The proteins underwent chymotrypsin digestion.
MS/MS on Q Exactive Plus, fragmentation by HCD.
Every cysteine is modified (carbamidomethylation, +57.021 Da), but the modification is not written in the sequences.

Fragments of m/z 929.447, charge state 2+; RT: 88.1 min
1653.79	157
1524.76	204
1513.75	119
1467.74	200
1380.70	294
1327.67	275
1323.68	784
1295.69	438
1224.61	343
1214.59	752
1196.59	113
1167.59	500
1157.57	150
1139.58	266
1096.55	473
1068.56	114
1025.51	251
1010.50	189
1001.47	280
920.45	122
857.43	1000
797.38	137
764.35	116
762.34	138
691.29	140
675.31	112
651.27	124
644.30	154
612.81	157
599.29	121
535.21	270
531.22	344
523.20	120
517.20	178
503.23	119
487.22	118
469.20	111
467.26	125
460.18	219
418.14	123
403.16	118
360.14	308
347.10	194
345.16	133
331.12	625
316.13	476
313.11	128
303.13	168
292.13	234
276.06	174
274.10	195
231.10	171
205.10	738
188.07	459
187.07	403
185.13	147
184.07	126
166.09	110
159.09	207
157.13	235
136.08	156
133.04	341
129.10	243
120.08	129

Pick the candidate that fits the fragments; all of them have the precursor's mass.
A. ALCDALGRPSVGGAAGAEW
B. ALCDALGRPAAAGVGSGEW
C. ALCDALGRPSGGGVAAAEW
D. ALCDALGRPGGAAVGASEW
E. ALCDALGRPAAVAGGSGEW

Option B. Matched ions (b and y): 14 for A, 24 for B, 14 for C, 15 for D and 21 for E.

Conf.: 0.99
Peak annotations:
| m/z | ion |
|---|---|
| 133.04 | imm C(cam) |
| 157.13 | a2 |
| 159.09 | imm W |
| 185.13 | b2 |
| 187.07 | internal DA |
| 205.10 | y1 |
| 274.10 | internal SGE |
| 276.06 | internal CD |
| 316.13 | y2-H2O |
| 331.12 | internal GSGE |
| 345.16 | b3 |
| 347.10 | internal CDA |
| 460.18 | b4 |
| 467.26 | internal PAAAGV |
| 503.23 | a5 |
| 517.20 | y5-H2O |
| 531.22 | b5 |
| 535.21 | y5 |
| 599.29 | y13-NH3^2 |
| 612.81 | b13^2 |
| 644.30 | b6 |
| 762.34 | y8 |
| 857.43 | b8 |
| 920.45 | precursor-H2O^2 |
| 1001.47 | y11 |
| 1025.51 | b10 |
| 1068.56 | a11 |
| 1096.55 | b11 |
| 1157.57 | y12 |
| 1167.59 | b12 |
| 1196.59 | y13-H2O |
| 1214.59 | y13 |
| 1224.61 | b13 |
| 1295.69 | a14 |
| 1323.68 | b14 |
| 1327.67 | y14 |
| 1380.70 | b15 |
| 1467.74 | b16 |
| 1513.75 | y16 |
| 1524.76 | b17 |
| 1653.79 | b18 |